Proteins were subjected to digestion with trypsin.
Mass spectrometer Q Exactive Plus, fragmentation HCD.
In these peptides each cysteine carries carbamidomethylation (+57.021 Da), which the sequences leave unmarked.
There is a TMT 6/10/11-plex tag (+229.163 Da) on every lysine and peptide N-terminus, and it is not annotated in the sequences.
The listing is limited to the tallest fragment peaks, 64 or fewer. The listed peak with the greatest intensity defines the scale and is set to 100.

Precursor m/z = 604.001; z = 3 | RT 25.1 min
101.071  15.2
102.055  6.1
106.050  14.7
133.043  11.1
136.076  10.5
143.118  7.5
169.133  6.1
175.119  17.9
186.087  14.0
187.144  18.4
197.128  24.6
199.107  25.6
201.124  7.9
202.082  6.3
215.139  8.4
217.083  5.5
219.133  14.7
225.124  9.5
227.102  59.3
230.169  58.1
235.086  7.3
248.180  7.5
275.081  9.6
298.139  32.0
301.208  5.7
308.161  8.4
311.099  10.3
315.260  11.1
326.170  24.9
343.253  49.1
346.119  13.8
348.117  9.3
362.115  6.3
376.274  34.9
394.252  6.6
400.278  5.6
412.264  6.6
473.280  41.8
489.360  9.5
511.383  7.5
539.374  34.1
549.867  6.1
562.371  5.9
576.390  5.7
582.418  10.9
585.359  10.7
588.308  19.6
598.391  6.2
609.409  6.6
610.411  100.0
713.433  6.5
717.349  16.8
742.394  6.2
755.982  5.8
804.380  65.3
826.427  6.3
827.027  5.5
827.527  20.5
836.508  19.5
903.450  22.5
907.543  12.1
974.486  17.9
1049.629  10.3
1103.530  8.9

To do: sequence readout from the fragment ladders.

Given a precursor m/z of 604.001 and a charge of 3+, the neutral mass equals 1808.981 Da.

Series: y; read from: C-terminus; start: water plus a proton (19.018):
y1 175.119: +156.101 = R
y? 473.280: +298.161 = a gap (residues unknown)
y? 588.308: +115.028 = D
y? 717.349: +129.041 = E
y? 804.380: +87.031 = S
y? 903.450: +99.070 = V
y? 974.486: +71.036 = A
y? 1103.530: +129.044 = E
Remaining mass between the last y ion and MH+: 706.46 = a gap (residues unknown)

Here is the b series, read from the N-terminus and starting from a proton (1.007):
b1 343.253: +342.246 = L/I with the terminal +229.16
b3 539.374: +196.121 = a gap consistent with P + V
b4 610.411: +71.037 = A
b6 836.508: +226.097 = a gap consistent with E + P
b7 907.543: +71.035 = A

From b 610.411, y 1103.530 and the neutral mass: 97.05 = P

So far the sequence reads L(196.121 Da)APEAVSED(298.161 Da)R, with masses in place of the unread parts. L = Leu or Ile.

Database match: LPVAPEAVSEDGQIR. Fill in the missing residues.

PV accounts for the 196.121 gap (calc. 196.121).
GQI accounts for the 298.161 gap (calc. 298.164).
Its calculated mass is 1808.984 Da, and the precursor gives 1808.981.

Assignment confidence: confident
Fragment assignments:
101.071	Q immonium
102.055	E immonium
169.133	internal PV-CO
175.119	y1
186.087	internal GQ
197.128	internal PV
199.107	internal PE-CO
217.083	internal SE
227.102	internal PE
230.169	tag ion
298.139	internal APE
315.260	a1
343.253	b1
473.280	y4
511.383	a3
539.374	b3
582.418	a4
588.308	y5
610.411	b4
717.349	y6
804.380	y7
836.508	b6
903.450	y8
907.543	b7
974.486	y9
1103.530	y10